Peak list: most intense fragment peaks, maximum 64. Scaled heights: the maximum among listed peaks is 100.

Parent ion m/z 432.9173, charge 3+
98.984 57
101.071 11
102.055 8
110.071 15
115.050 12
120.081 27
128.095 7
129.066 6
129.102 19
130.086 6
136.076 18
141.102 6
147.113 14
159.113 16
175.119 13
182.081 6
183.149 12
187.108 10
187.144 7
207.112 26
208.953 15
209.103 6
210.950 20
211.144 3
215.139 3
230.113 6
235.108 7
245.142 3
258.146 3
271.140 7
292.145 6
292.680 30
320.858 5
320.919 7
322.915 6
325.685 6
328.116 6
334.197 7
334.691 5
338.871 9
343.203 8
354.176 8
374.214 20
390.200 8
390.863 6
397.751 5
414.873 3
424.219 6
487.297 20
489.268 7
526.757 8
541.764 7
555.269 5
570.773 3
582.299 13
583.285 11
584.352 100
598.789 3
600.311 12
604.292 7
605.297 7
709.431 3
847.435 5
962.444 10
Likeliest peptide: QK[GG]TQIPLQAR (0.99)
Molecular formula: C55H97N19O17
Precursor mass error: -0.7 ppm
Explained intensity: 33%
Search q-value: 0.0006
Organism: Mus musculus
Order taken from the database: Q1-Q4, Q8-A9
Annotation: 175.119 [y1] | 374.214 [y3] | 487.297 [y4] | 584.352 [y5] | 292.680 [y5²⁺] | 600.311 [b4] | 354.176 [b2-NH3] | 582.299 [b4-H2O] | 583.285 [b4-NH3] | 292.145 [b4-NH3²⁺] | 101.071 [a1]

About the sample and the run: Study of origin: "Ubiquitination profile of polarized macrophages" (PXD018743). Organism of origin: Mus musculus. Recorded for this sample: material: macrophages; treatment: interleukin-4; extract: K-ε-GG ubiquitin remnant peptide enrichment. Digestion: trypsin. Spectra from Q Exactive, fragmentation method HCD.